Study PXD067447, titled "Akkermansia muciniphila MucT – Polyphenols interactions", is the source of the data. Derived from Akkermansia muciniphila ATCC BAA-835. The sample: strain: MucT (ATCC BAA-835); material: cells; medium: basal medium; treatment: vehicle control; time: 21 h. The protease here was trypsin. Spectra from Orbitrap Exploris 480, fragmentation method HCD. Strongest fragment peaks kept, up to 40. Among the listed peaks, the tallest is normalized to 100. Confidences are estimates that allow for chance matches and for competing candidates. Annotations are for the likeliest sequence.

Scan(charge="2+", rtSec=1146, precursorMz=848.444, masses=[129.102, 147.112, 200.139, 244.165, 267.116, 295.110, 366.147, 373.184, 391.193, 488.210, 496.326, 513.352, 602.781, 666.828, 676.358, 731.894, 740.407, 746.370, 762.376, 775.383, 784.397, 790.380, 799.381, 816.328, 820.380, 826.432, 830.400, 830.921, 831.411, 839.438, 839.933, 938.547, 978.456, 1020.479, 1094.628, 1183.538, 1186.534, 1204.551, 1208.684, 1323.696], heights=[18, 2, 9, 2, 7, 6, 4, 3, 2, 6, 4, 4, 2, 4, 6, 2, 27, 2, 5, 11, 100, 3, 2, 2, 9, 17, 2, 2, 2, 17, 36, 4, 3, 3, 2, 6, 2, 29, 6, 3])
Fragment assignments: prec-NH3 2+ 839.93 | y12 2+ 740.41 | y1-H2O 129.10 | prec-H2O 2+ 839.44 | b13 2+ 775.38 | b10 1183.54 | b4 488.21 | y10 1208.68 | y4 513.35 | y7 938.55 | y4-NH3 496.33 | b9 1020.48 | y11 1323.70 | b3 373.18 | y12-NH3 2+ 731.89 | y1 147.11 | y9 1094.63
Candidates, best first:
1. TDRDNGVYVYPLRK (confidence 99%)
Monoisotopic mass: 1694.8740 Da
Matched intensity: 41%
Source protein: DNA-directed RNA polymerase subunit beta (rpoB, B2UQY2)
Residues the ladder does not order: T1-D2, G6-V7, Y8-V9, P11-R13
Likely also present: MYAKPETMNAGDLEK/2 at m/z 849.40, with b2 295.11 | b3 366.15 | y7 746.37 | y9 978.46 | y11 1204.55